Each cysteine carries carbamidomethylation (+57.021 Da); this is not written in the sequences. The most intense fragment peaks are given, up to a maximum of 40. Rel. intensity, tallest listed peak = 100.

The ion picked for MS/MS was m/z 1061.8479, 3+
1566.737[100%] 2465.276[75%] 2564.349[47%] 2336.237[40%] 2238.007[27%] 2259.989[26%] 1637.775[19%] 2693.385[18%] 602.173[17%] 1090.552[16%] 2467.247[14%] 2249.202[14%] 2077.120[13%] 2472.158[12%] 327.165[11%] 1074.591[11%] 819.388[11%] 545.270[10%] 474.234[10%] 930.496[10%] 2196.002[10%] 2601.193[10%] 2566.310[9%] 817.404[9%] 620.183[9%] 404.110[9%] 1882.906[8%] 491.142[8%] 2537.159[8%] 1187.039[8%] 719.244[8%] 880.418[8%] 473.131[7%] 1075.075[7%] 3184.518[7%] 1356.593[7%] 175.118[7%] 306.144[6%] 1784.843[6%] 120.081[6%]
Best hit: (ac)-MDDSEVESTASILASVKEQEAQFEKLTR, 0.90
Matched intensity: 46%; Bonds covered: 9 of 27; Residues whose order the peaks leave open: M1-D3, S11-T27
Fragment matches: 175.118 = y1; 2077.120 = y18; 1074.591 = y19++; 2249.202 = y20; 2336.237 = y21; 2465.276 = y22; 2564.349 = y23; 2693.385 = y24; 404.110 = b3; 491.142 = b4; 620.183 = b5; 930.496 = y16-NH3++; 473.131 = b4-H2O; 602.173 = b5-H2O; 1187.039 = b22-H2O++; 120.081 = imm(F)

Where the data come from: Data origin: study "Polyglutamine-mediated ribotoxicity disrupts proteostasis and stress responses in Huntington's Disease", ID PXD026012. Species in the dataset: Homo sapiens and Mus musculus. Conditions of this sample: method: HCD, Orbitrap MS/MS peak list (MaxQuant). Digested with trypsin. Processing: isotope clusters collapsed and converted to charge 1; other peaks left as measured.